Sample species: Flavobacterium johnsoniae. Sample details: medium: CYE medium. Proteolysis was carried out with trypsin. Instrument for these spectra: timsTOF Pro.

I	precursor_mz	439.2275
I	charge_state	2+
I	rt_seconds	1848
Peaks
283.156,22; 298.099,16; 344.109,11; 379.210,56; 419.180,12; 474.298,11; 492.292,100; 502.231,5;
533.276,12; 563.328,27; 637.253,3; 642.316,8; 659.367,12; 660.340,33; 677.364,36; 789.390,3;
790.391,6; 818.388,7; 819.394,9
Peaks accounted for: 298.099 is b3-17 | 379.210 is y3 | 492.292 is y4 | 563.328 is y5 | 660.340 is y6-17 | 677.364 is y6 | 789.390 is y7-17
Best hit: AENALFGR
Posterior probability: 0.99
Error: -5.6 ppm | Share of listed intensity explained: 69% | Bonds covered: 4 of 7 | Protein match: Ring-1,2-phenylacetyl-CoA epoxidase subunit PaaE (SAMN05444388_101898, A0A1M5HKE0) | Taxon: Flavobacterium johnsoniae | Order taken from the database: A1-E2, F6-R8